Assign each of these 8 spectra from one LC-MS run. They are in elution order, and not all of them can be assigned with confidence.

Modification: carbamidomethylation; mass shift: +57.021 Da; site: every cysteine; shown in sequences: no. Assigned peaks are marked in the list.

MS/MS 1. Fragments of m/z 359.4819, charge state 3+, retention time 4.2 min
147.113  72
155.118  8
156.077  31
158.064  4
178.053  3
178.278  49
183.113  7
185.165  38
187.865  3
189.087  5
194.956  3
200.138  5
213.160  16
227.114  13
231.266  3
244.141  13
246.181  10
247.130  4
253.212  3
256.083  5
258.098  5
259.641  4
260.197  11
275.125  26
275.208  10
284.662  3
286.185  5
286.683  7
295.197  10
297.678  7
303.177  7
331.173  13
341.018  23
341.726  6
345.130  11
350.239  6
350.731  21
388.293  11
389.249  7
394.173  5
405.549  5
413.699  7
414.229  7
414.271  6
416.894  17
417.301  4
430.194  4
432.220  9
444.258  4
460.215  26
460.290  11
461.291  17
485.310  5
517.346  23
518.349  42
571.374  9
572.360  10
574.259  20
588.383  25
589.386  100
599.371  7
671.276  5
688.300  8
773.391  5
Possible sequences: not identified

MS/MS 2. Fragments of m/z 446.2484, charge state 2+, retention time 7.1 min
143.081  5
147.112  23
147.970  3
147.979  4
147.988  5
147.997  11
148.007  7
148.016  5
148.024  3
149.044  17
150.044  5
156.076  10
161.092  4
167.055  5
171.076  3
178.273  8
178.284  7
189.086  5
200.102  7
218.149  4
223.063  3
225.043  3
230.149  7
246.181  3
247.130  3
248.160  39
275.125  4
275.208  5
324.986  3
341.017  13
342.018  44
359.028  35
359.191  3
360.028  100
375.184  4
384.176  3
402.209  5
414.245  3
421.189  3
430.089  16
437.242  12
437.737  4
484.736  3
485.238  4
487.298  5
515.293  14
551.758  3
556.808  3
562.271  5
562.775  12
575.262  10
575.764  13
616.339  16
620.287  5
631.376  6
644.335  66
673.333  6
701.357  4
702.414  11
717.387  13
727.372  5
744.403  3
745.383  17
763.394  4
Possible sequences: none found

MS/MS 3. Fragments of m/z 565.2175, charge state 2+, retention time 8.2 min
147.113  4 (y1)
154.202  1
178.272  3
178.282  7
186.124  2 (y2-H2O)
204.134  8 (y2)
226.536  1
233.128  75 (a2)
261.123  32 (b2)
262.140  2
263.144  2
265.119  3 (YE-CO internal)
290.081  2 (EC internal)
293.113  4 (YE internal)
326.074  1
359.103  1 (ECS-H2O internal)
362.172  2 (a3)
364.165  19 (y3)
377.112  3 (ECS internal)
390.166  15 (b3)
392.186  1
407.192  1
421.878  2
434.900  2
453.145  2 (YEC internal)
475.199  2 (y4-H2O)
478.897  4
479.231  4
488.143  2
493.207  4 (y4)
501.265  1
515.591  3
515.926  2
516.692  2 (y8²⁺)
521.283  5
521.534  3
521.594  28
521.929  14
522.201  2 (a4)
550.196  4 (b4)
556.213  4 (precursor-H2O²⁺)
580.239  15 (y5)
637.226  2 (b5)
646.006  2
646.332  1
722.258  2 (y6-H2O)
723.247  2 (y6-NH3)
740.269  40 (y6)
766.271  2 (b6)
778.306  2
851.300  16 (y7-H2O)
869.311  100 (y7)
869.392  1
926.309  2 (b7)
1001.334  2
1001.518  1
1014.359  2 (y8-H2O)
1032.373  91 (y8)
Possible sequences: {"PYECSECGK": 0.90}

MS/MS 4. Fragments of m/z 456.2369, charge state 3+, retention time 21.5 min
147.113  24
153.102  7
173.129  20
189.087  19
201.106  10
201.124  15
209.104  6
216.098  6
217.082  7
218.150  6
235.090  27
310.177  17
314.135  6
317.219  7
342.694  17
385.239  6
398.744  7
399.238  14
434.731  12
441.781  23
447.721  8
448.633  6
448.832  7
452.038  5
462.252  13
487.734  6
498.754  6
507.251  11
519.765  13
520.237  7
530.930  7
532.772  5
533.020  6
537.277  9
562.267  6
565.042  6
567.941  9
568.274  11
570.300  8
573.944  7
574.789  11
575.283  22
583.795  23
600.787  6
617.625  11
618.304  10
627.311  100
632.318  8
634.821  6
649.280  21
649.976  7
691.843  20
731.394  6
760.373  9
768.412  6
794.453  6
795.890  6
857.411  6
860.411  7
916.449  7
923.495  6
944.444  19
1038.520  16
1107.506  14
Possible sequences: no peptide assigned

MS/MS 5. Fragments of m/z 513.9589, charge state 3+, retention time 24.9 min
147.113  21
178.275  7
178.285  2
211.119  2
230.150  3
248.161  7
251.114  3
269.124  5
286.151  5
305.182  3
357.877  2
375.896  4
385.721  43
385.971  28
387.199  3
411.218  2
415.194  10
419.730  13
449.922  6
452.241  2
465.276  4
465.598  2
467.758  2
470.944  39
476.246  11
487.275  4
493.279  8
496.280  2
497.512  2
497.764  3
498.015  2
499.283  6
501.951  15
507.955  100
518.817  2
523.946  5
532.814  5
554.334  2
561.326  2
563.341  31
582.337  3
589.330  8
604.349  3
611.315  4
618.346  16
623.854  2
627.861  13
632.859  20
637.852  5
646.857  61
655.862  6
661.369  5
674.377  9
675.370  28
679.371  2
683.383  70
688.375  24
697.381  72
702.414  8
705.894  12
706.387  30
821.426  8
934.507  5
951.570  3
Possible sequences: unidentified

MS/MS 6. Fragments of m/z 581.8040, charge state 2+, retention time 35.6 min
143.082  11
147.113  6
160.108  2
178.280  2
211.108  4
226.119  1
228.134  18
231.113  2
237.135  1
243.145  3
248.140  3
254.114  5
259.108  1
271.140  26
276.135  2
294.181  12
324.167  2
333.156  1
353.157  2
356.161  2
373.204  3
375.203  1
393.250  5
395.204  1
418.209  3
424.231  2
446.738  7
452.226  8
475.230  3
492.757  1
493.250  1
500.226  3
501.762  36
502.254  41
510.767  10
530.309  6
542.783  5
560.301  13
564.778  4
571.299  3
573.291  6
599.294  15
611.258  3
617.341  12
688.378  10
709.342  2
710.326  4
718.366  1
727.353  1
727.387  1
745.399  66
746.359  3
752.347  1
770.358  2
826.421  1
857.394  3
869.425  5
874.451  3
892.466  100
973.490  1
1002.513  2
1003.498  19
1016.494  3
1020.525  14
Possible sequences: no reliable match

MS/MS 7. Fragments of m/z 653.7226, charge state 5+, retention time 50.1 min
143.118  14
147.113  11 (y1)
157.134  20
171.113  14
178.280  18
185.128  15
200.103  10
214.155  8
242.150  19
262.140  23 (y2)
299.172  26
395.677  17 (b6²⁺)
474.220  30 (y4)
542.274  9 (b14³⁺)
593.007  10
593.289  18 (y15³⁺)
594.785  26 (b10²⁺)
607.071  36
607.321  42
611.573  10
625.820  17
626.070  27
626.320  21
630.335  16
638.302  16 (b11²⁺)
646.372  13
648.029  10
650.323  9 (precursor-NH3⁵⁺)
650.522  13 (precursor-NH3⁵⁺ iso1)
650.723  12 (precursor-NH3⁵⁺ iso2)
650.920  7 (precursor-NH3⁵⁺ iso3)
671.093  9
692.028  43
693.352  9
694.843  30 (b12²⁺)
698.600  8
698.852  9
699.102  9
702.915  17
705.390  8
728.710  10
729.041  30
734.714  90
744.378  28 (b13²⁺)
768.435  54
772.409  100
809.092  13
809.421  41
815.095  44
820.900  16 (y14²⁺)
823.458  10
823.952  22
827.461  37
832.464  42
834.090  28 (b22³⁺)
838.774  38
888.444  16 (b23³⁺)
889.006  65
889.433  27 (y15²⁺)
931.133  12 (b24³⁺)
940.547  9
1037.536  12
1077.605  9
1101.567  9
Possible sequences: {"AMRRCDGLIDSLVHYVRGTIADYQPDDK": 0.90}

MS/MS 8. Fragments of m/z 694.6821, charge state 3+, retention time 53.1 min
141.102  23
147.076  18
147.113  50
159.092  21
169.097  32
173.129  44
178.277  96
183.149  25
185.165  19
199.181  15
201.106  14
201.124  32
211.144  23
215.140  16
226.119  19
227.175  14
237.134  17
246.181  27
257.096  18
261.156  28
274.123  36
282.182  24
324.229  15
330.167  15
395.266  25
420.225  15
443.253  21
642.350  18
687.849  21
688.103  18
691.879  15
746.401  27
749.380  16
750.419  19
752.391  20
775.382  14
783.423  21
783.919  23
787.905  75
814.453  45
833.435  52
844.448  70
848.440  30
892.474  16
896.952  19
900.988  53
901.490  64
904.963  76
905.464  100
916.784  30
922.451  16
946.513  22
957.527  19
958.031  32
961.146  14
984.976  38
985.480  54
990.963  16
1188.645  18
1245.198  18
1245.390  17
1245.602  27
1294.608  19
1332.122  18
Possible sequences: no peptide assigned

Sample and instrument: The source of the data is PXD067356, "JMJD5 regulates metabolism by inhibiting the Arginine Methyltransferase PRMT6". Organisms in this study: Homo sapiens and Mus musculus. Experimental condition: genotype: JMJD5 catalytically dead mutant. The digesting enzyme was trypsin. Acquisition: HCD on Orbitrap Fusion Lumos.